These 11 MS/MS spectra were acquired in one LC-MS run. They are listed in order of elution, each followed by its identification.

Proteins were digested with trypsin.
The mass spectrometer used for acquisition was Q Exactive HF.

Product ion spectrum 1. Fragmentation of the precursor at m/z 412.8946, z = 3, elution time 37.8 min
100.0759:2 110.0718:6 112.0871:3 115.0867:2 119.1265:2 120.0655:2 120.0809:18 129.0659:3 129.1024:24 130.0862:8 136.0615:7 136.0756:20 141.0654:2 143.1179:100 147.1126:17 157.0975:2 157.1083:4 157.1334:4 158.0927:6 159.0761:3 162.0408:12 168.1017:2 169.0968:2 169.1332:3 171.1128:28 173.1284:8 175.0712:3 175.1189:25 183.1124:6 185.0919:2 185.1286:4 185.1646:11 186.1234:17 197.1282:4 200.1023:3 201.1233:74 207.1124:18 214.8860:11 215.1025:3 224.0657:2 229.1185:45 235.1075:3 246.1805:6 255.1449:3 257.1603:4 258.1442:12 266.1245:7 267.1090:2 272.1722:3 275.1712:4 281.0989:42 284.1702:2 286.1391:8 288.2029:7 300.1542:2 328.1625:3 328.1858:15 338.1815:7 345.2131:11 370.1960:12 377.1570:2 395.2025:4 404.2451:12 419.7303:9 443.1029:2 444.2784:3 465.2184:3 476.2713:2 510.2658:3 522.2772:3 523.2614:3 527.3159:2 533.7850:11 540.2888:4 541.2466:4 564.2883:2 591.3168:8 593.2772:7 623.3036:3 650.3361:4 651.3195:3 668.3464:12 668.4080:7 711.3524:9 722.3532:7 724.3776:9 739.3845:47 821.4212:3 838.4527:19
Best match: AVDLVAQQHQK, probability 0.99
Interpreted peaks: {"imm(H)": 110.0718, "y1-H2O": 129.1024, "y1-NH3": 130.0862, "a2": 143.1179, "y1": 147.1126, "b2": 171.1128, "y2-H2O": 257.1603, "a3": 258.1442, "y2": 275.1712, "b3": 286.1391, "internal-AQQ": 328.1625, "internal-VDL": 328.1858, "y6^2": 370.1960, "y3-NH3": 395.2025, "y7^2": 419.7303, "internal-AQQH": 465.2184, "y8^2": 476.2713, "y4-H2O": 522.2772, "y4-NH3": 523.2614, "y9^2": 533.7850, "y4": 540.2888, "y5-NH3": 651.3195, "y5": 668.3464, "y6-NH3": 722.3532, "y6": 739.3845, "y7-NH3": 821.4212, "y7": 838.4527}

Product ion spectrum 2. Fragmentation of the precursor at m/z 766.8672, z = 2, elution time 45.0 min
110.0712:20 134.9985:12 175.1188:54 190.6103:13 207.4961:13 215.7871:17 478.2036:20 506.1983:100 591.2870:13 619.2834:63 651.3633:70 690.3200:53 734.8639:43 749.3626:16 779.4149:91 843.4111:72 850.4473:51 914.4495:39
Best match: (pyro)-QQEHLAPAGAPM(ox)QR, probability 0.90
Interpreted peaks: {"imm(H)": 110.0712, "y1": 175.1188, "a4": 478.2036, "b4": 506.1983, "a5": 591.2870, "b5": 619.2834, "b6": 690.3200, "p-CH4SO^2": 734.8639, "y8-CH4SO": 779.4149, "y8": 843.4111, "y9-CH4SO": 850.4473, "y9": 914.4495}

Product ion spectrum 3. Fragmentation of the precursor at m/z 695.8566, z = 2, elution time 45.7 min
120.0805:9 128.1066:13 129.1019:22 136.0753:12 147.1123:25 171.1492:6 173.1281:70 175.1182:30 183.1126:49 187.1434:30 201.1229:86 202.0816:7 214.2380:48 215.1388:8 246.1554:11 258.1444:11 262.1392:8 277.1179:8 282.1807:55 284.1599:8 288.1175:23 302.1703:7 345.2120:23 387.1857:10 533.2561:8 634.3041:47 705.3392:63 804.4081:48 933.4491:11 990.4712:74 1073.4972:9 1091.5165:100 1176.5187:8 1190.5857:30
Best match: VTVTGEVATQEEK, probability 0.99
Interpreted peaks: {"y1-H2O": 129.1019, "y1": 147.1123, "a2": 173.1281, "b2-H2O": 183.1126, "b2": 201.1229, "y2-H2O": 258.1444, "b3-H2O": 282.1807, "internal-TVT-H2O": 284.1599, "internal-TGE": 288.1175, "internal-TVT": 302.1703, "y3-H2O": 387.1857, "y4": 533.2561, "y5": 634.3041, "y6": 705.3392, "y7": 804.4081, "y8": 933.4491, "y9": 990.4712, "y10": 1091.5165, "y11": 1190.5857}

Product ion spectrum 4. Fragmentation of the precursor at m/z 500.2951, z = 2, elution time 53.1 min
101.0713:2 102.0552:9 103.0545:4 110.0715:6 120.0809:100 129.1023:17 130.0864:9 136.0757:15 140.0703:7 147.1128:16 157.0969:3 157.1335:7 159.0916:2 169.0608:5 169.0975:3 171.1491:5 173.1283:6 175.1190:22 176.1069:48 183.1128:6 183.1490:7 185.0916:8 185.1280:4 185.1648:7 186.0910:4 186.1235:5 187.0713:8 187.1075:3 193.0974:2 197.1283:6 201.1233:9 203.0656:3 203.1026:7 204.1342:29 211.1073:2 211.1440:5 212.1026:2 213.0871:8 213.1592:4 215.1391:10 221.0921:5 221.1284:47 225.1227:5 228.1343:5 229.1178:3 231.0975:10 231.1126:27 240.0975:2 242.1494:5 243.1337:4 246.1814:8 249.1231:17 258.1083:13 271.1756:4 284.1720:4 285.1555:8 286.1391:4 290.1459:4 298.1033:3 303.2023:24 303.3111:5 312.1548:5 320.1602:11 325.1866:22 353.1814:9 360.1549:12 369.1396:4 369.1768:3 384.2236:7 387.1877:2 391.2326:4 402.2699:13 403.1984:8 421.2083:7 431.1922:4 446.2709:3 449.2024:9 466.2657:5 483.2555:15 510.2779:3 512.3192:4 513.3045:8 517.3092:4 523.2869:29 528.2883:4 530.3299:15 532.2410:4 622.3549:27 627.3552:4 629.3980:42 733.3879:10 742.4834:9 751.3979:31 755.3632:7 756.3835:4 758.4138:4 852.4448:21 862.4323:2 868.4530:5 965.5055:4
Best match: EGAIVQGVVK, probability 0.99
Interpreted peaks: {"imm(Q)": 101.0713, "a1": 102.0552, "y1-H2O": 129.1023, "y1-NH3": 130.0864, "y1": 147.1128, "b2-H2O": 169.0608, "b2": 187.0713, "b3-H2O": 240.0975, "y2": 246.1814, "b3": 258.1083, "b4-H2O": 353.1814, "y4": 402.2699, "y5-NH3": 513.3045, "y5": 530.3299, "y6": 629.3980, "y7": 742.4834}
Likely interfering peptide: FTEVGYVGK, charge 2, m/z 500.26; its peaks: y2 204.1342, b2 249.1231, y3 303.2023, y4 466.2657, y5 523.2869, y6 622.3549, y7 751.3979, y8 852.4448

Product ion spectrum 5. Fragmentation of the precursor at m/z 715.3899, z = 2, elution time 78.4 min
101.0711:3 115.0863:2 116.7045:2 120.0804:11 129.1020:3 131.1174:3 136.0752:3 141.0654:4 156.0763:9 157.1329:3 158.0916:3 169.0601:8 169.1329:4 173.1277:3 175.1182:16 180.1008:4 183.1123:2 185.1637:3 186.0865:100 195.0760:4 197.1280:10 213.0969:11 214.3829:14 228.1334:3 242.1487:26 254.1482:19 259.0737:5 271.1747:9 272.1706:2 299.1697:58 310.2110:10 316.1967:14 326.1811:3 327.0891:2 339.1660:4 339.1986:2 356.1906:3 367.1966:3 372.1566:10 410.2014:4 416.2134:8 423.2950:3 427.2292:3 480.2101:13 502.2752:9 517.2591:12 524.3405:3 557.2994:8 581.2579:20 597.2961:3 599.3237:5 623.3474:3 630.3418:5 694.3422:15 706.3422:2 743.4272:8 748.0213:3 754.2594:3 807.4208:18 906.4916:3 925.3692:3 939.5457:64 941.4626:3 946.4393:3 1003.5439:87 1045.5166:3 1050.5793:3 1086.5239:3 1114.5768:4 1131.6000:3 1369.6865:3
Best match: ANLQPVLITGM(ox)EK, probability 0.99
Interpreted peaks: {"imm(Q)": 101.0711, "y1-H2O": 129.1020, "a2": 158.0916, "b2-NH3": 169.0601, "internal-PV-CO": 169.1329, "b2": 186.0865, "internal-PV": 197.1280, "internal-NL": 228.1334, "internal-LQ": 242.1487, "a3": 271.1747, "b3": 299.1697, "internal-PVL": 310.2110, "internal-LQP": 339.1986, "internal-NLQ": 356.1906, "b4-NH3": 410.2014, "y4-CH4SO": 416.2134, "internal-PVLI": 423.2950, "b4": 427.2292, "y4": 480.2101, "y9^2": 502.2752, "y5-CH4SO": 517.2591, "internal-PVLIT": 524.3405, "y10-H2O^2": 557.2994, "y5": 581.2579, "b6": 623.3474, "y6-CH4SO": 630.3418, "y6": 694.3422, "y7-CH4SO": 743.4272, "y7": 807.4208, "y8": 906.4916, "y9-CH4SO": 939.5457, "y9": 1003.5439, "y10-NH3": 1114.5768, "y10": 1131.6000}

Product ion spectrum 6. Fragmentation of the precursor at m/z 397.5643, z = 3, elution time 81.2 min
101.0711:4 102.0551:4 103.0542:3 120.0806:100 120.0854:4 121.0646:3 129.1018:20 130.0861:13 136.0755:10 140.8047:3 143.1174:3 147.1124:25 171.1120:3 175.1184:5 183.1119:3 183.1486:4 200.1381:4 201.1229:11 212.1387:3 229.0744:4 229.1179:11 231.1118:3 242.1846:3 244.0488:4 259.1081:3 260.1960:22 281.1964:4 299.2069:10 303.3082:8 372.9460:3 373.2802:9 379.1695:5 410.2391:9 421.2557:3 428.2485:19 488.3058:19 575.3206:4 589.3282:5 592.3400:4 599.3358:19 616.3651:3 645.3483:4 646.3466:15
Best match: KAVEFQDILK, probability 0.99
Interpreted peaks: {"imm(Q)": 101.0711, "imm(E)": 102.0551, "imm(F)": 120.0806, "y1-H2O": 129.1018, "y1-NH3": 130.0861, "internal-AV-CO": 143.1174, "y1": 147.1124, "internal-AV": 171.1120, "b2-NH3": 183.1119, "b2": 200.1381, "internal-VE-CO": 201.1229, "internal-VE": 229.1179, "y2-H2O": 242.1846, "y2": 260.1960, "b3-H2O": 281.1964, "b3": 299.2069, "y3": 373.2802, "b4-H2O": 410.2391, "b4": 428.2485, "y4": 488.3058, "b5": 575.3206, "y5-NH3": 599.3358, "y5": 616.3651}

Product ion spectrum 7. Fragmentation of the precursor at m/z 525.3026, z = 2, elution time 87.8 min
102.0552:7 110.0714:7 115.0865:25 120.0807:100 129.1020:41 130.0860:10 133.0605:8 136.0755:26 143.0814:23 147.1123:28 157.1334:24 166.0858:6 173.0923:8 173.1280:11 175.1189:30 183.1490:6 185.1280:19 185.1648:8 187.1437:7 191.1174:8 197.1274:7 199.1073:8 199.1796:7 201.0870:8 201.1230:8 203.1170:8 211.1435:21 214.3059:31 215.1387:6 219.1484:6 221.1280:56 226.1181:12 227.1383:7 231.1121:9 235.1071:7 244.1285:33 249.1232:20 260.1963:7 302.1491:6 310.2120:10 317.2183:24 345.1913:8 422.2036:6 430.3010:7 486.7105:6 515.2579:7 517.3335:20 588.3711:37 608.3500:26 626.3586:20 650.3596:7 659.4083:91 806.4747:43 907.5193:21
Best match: AATFAASLGLK, probability 0.99
Interpreted peaks: {"a2": 115.0865, "imm(F)": 120.0807, "y1-H2O": 129.1020, "y1-NH3": 130.0860, "b2": 143.0814, "y1": 147.1123, "internal-AT": 173.0923, "internal-SL-CO": 173.1280, "internal-SL": 201.1230, "internal-TF-CO": 221.1280, "b3-H2O": 226.1181, "internal-TF-H2O": 231.1121, "b3": 244.1285, "internal-TF": 249.1232, "y2": 260.1963, "y3": 317.2183, "y4": 430.3010, "b6-H2O": 515.2579, "y5": 517.3335, "y6": 588.3711, "y7": 659.4083, "y8": 806.4747, "y9": 907.5193}

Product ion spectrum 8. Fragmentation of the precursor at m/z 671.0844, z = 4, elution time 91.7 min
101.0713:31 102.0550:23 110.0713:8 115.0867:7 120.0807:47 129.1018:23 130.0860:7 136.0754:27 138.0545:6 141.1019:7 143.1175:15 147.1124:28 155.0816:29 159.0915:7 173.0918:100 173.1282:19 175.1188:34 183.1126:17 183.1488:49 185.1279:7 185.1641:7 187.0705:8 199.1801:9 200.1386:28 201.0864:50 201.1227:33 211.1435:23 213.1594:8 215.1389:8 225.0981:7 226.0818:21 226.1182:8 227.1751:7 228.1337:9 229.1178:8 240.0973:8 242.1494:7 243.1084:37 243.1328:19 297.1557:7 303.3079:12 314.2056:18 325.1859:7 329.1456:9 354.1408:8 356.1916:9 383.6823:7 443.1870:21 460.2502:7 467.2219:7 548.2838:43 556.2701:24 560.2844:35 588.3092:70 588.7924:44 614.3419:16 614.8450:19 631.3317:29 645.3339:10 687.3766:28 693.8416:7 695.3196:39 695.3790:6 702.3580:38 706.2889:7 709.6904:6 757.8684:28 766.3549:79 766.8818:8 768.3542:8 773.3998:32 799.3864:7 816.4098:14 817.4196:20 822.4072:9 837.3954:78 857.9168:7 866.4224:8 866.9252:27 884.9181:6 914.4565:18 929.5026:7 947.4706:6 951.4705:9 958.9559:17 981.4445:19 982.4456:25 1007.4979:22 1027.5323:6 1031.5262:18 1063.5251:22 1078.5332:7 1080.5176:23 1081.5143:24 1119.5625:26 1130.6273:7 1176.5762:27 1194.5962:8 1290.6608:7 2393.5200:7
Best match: AEQNLPIFIHSHDTAGLAAM(ox)C(cam)QLK, probability 0.99
Interpreted peaks: {"imm(Q)": 101.0713, "imm(E)": 102.0550, "imm(H)": 110.0713, "imm(F)": 120.0807, "y1-H2O": 129.1018, "y1-NH3": 130.0860, "y1": 147.1124, "a2": 173.0918, "b2": 201.0864, "internal-AGL": 242.1494, "internal-NLP": 325.1859, "b3": 329.1456, "internal-HDT": 354.1408, "internal-QNL": 356.1916, "y6^2": 383.6823, "b4": 443.1870, "y4": 548.2838, "b5": 556.2701, "y5": 695.3196, "y6-CH4SO": 702.3580, "y6": 766.3549, "y7-CH4SO": 773.3998, "y7": 837.3954, "b16-NH3^2": 857.9168, "b16^2": 866.4224, "y16^2": 884.9181, "b17-NH3^2": 914.4565, "y9": 1007.4979, "y19-CH4SO^2": 1031.5262, "y19^2": 1063.5251, "y10": 1078.5332}

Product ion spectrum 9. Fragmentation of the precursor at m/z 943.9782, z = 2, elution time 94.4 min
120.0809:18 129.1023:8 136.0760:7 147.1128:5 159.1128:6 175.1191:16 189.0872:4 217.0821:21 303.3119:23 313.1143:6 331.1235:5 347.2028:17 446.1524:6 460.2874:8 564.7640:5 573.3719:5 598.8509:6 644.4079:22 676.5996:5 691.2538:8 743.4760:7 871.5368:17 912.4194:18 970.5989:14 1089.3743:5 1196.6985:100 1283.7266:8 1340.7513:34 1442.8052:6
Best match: SENDTGSPEVQVALLTAR, probability 0.99
Interpreted peaks: {"y1": 175.1191, "a2": 189.0872, "b2": 217.0821, "b3-H2O": 313.1143, "b3": 331.1235, "y3": 347.2028, "b4": 446.1524, "y4": 460.2874, "y5": 573.3719, "y11^2": 598.8509, "y6": 644.4079, "b7": 691.2538, "y7": 743.4760, "y8": 871.5368, "y9": 970.5989, "y11": 1196.6985, "y12": 1283.7266, "y13": 1340.7513}

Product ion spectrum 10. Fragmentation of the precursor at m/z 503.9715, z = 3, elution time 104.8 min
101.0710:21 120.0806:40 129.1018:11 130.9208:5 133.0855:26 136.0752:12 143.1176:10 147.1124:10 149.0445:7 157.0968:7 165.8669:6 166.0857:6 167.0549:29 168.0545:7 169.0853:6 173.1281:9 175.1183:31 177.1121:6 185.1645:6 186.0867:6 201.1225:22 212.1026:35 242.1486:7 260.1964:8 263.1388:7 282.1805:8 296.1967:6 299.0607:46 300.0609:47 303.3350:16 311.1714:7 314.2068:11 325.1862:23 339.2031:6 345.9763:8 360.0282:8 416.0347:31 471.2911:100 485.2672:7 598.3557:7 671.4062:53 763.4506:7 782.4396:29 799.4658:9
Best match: VGQSLLLQSLPNLK, probability 0.99
Interpreted peaks: {"imm(Q)": 101.0710, "a2": 129.1018, "y1": 147.1124, "b2": 157.0968, "y2": 260.1964, "internal-SLL-H2O": 296.1967, "internal-SLL": 314.2068, "internal-LPN": 325.1862, "y4": 471.2911, "b5": 485.2672, "b6": 598.3557, "y6": 671.4062, "y7-NH3": 782.4396, "y7": 799.4658}

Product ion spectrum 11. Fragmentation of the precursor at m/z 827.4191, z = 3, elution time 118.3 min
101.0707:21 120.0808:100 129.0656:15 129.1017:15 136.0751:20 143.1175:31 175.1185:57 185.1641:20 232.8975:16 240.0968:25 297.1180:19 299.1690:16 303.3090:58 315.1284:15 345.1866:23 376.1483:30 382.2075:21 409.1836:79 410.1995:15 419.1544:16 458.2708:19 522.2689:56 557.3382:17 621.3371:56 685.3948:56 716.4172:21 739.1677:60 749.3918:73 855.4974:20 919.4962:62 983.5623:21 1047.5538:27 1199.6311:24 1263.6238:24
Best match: EQGINSVFTQLSEQGIQVLSM(ox)R, probability 0.90
Interpreted peaks: {"imm(Q)": 101.0707, "imm(F)": 120.0808, "y1": 175.1185, "b2-H2O": 240.0968, "b3-H2O": 297.1180, "internal-QGI": 299.1690, "b3": 315.1284, "y3-CH4SO": 345.1866, "y3": 409.1836, "b4-H2O": 410.1995, "y4-CH4SO": 458.2708, "y4": 522.2689, "y5-CH4SO": 557.3382, "y5": 621.3371, "y6-CH4SO": 685.3948, "y6": 749.3918, "y8-CH4SO": 855.4974, "y8": 919.4962, "y9-CH4SO": 983.5623, "y9": 1047.5538, "y11-CH4SO": 1199.6311, "y11": 1263.6238}